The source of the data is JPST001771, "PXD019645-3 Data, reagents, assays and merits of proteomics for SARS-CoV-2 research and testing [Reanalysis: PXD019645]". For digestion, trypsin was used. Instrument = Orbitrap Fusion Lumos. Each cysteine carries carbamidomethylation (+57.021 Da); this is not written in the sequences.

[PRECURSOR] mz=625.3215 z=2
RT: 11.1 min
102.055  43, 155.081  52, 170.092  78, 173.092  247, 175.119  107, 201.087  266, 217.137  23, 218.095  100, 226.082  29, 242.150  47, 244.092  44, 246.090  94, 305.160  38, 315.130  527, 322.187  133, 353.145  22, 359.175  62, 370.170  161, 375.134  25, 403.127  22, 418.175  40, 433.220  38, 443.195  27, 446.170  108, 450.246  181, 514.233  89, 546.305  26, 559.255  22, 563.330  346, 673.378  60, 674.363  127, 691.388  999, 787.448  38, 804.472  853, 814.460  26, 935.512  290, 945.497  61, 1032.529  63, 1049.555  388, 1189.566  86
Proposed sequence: AENMIQLQFR, near certain, 99%
Elemental formula: C54H88N16O16S
Error: -0.0 ppm
Cleavages seen: 8 of 9
Neutral mass: 1248.628 Da
Labelled peaks: y1 = 175.119, y2 = 322.187, y3 = 450.246, y4 = 563.330, y5 = 691.388, y6 = 804.472, y7 = 935.512, y8 = 1049.555, b2 = 201.087, b3 = 315.130, b4 = 446.170, b5 = 559.255, y2-NH3 = 305.160, y3-NH3 = 433.220, y4-NH3 = 546.305, y5-NH3 = 674.363, y6-NH3 = 787.448, y8-NH3 = 1032.529, a2 = 173.092, a4 = 418.175, internal NM-CO = 218.095, internal EN-H2O = 226.082, internal IQ = 242.150, internal EN = 244.092, internal NM = 246.090, internal NMI = 359.175, internal ENM = 375.134, immonium E = 102.055